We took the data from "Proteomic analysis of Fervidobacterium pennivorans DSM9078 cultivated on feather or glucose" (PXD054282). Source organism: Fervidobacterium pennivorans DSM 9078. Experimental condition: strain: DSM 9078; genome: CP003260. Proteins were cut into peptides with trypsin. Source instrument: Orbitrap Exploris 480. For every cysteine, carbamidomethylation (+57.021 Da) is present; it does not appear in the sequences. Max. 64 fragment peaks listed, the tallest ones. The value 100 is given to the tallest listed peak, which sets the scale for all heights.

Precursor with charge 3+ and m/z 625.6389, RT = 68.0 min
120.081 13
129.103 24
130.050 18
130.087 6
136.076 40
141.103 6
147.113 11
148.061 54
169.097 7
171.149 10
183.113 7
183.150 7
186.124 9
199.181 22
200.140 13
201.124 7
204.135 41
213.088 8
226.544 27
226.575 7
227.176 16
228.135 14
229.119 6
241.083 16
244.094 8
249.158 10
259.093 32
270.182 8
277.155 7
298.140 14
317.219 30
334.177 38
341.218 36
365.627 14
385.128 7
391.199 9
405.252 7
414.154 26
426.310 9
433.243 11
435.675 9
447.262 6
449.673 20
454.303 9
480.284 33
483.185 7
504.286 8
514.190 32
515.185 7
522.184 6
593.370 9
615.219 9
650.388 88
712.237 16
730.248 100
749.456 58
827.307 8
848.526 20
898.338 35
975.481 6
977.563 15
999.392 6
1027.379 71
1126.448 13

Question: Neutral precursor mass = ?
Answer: The expression (m/z − 1.00728) × 3 evaluates to 1873.895 Da.

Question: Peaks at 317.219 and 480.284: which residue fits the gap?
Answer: Here the gap is 163.065, a match for tyrosine (Y) with its residue mass of 163.063.

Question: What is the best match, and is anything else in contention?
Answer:
1. CSHETDPAEVVGIYIGK	0.99

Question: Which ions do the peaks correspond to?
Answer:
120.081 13 ?
129.103 24 y1-H2O
130.050 18 ?
130.087 6 y1-NH3
136.076 40 imm(Y)
141.103 6 int PA-CO
147.113 11 y1
148.061 54 ?
169.097 7 int PA
171.149 10 ?
183.113 7 ?
183.150 7 ?
186.124 9 y2-H2O
199.181 22 ?
200.140 13 ?
201.124 7 int EV-CO
204.135 41 y2
213.088 8 int DP
226.544 27 ?
226.575 7 ?
227.176 16 ?
228.135 14 ?
229.119 6 int EV
241.083 16 ?
244.094 8 ?
249.158 10 int IY-CO
259.093 32 ?
270.182 8 int VGI
277.155 7 int IY
298.140 14 int PAE
317.219 30 y3
334.177 38 int GIY
341.218 36 ?
365.627 14 b6^2
385.128 7 b3
391.199 9 ?
405.252 7 ?
414.154 26 b7^2
426.310 9 ?
433.243 11 int VGIY
435.675 9 ?
447.262 6 int GIYI
449.673 20 b8^2
454.303 9 ?
480.284 33 y4
483.185 7 int HETD
504.286 8 ?
514.190 32 b9^2
515.185 7 ?
522.184 6 ?
593.370 9 y5
615.219 9 b5
650.388 88 y6
712.237 16 b6-H2O
730.248 100 b6
749.456 58 y7
827.307 8 b7
848.526 20 y8
898.338 35 b8
975.481 6 ?
977.563 15 y9
999.392 6 a9
1027.379 71 b9
1126.448 13 b10

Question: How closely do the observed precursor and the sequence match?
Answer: The calculated m/z comes out at 625.6366, for an error of +3.7 ppm.

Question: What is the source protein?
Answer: 6-phosphofructokinase (Ferpe_1765, H9UE75), residues 235 to 251.

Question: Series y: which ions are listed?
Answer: y1, y2, y3, y4, y5, y6, y7, y8 and y9.